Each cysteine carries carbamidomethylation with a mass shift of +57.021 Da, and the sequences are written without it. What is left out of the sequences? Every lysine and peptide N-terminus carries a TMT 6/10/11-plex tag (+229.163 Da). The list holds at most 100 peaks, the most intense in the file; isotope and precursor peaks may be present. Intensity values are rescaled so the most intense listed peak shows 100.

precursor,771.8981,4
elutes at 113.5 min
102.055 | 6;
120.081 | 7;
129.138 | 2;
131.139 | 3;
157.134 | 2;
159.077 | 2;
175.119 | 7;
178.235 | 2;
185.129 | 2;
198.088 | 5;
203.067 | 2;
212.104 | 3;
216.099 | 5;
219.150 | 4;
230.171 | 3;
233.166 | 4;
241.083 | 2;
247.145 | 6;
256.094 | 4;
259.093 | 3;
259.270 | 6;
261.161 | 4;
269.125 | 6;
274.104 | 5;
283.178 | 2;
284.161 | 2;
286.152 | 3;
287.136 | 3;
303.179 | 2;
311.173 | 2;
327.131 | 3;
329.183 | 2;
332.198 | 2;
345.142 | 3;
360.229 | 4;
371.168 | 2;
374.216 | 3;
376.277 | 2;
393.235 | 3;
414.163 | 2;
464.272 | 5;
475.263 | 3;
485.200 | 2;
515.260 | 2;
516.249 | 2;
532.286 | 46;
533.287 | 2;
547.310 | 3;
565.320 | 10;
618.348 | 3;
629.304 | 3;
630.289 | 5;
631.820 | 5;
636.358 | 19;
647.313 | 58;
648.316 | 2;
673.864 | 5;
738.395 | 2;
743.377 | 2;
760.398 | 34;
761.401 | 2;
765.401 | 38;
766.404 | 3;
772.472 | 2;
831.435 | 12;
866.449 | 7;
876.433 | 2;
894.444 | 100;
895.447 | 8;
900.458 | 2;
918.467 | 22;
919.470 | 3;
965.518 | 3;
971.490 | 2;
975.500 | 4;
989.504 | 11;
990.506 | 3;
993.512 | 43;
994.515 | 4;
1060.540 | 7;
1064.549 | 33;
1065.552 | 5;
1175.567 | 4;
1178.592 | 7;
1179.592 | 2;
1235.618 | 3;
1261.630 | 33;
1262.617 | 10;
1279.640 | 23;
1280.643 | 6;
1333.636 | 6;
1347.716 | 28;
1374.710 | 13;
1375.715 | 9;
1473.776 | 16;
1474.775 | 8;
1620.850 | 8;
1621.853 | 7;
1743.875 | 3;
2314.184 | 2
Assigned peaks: b6 (894.444) | y6 (647.313) | y5 (532.286) | b7 (993.512) | b5 (765.401) | y7 (760.398) | b8 (1064.549) | b10-H2O (1261.630) | b10 (1279.640) | y9 (918.467) | b4 (636.358) | b12-H2O (1473.776) | b11-H2O (1374.710) | y8 (831.435) | y10 (989.504) | b3 (565.320) | b11-H2O isotope (1375.715) | b12-H2O isotope (1474.775) | b6 isotope (895.447) | b13-H2O (1620.850) | y11 (1060.540) | b13-H2O isotope (1621.853) | a6 (866.449) | y1 (175.119) | b9 (1178.592) | imm(F) (120.081) | imm(E) (102.055) | y14 (1333.636) | ANT-H2O internal (269.125) | b10 isotope (1280.643) | VF internal (247.145) | NT-H2O internal (198.088) | ASD internal (274.104) | b2 (464.272) | y6-NH3 (630.289) | b8 isotope (1065.552) | NT internal (216.099) | b7 isotope (994.515) | IVF internal (360.229) | FL-CO internal (233.166) | FL internal (261.161) | b7-H2O (975.500) | y12 (1175.567) | VF-CO internal (219.150) | ASD-H2O internal (256.094) | y2-NH3 (286.152) | ASDA internal (345.142) | EE internal (259.093) | b1 (393.235) | b4-H2O (618.348) | y4 (475.263) | y9 isotope (919.470) | tag ion (230.171) | b5 isotope (766.404) | ANT internal (287.136) | y10 isotope (990.506) | y6-H2O (629.304) | y3 (374.216) | a7 (965.518) | tag reporter (131.139) | b3-H2O (547.310) | tag reporter (129.138) | AS internal (159.077) | y5 isotope (533.287) | b6-H2O (876.433) | NTI-H2O internal (311.173) | y10-H2O (971.490) | y9-H2O (900.458) | y7-NH3 (743.377) | y7 isotope (761.401) | y2 (303.179) | EE-H2O internal (241.083) | FLA internal (332.198) | y6 isotope (648.316) | SD internal (203.067) | LA-CO internal (157.134) | NTI internal (329.183) | LA internal (185.129) | b9 isotope (1179.592) | y5-NH3 (515.260)
Peptide call: YATAEEVANTIVFLASDAASAIN[Deamidated]GTAQR
Certainty: 99%
Chemical formula: C131[13C]4H215N34[15N]O47 | Calculated monoisotopic mass: 3083.5614 Da | Explained intensity: 90% | Bond coverage: 23 of 27 | Source protein: Uncharacterized oxidoreductase YvrD (yvrD, O34782) | Protein positions: 227-254 | Protein's organism: Bacillus subtilis

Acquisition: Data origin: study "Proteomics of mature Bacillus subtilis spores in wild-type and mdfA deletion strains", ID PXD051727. Sample species: Bacillus subtilis PY79. Conditions of this sample: strain: PY79; material: mature spores; extract: high pH reversed-phase peptide fraction; fraction: 5. Digestion of the proteins employed trypsin. Data acquired on Orbitrap Fusion.